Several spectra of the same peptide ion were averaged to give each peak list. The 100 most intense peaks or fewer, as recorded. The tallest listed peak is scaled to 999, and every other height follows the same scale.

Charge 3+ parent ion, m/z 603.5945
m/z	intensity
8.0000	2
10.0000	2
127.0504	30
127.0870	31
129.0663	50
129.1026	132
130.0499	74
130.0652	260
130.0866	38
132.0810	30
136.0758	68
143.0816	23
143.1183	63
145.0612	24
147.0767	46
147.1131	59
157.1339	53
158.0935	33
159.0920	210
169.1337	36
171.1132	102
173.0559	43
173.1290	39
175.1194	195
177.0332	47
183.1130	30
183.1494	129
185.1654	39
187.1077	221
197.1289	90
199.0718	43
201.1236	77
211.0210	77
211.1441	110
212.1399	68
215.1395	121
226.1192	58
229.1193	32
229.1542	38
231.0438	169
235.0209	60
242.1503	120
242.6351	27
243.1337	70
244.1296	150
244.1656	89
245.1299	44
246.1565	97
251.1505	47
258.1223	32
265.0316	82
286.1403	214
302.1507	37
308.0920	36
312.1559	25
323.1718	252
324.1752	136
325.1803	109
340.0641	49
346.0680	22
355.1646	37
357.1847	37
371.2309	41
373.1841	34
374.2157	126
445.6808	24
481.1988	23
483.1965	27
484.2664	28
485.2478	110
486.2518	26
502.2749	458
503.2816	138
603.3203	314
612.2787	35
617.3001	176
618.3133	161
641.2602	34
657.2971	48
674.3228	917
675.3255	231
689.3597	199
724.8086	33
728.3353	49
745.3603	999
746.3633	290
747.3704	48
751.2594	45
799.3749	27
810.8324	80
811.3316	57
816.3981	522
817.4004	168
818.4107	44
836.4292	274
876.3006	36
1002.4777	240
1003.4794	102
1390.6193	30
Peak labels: 129.0663 [int AG], 143.0816 [int AA], 143.1183 [a2], 145.0612 [int GD-CO], 158.0935 [y1-NH3], 159.0920 [imm(W)], 171.1132 [b2], 173.0559 [int GD], 175.1194 [y1], 201.1236 [int DL-CO], 229.1193 [int DL], 246.1565 [y2], 258.1223 [int WA], 286.1403 [b3], 357.1847 [y3-NH3], 373.1841 [y7(2+)], 374.2157 [y3], 484.2664 [y4-H2O], 485.2478 [y4-NH3], 486.2518 [y4-NH3+i], 502.2749 [y4], 503.2816 [y4+i], 617.3001 [y5], 657.2971 [y6-NH3], 674.3228 [y6], 675.3255 [y6+i], 728.3353 [y7-NH3], 745.3603 [y7], 746.3633 [y7+i], 747.3704 [y7+2i], 799.3749 [y8-NH3], 810.8324 [y12-H2O(2+)], 811.3316 [y12-H2O(2+)+i], 816.3981 [y8], 817.4004 [y8+i], 818.4107 [y8+2i], 1002.4777 [y9], 1003.4794 [y9+i]
Sequence: IGDLC(gsh)WAAGDQQAR (99%)
Modified residues: glutathionylation on C5
Explained intensity: 56%
Bond coverage: 11 of 13
Protein: Pyruvate dehydrogenase E1 component (aceE, P0AFG8)
Position in protein: 608-621

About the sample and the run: The specimen is from Escherichia coli. Ion dissociation was performed by HCD.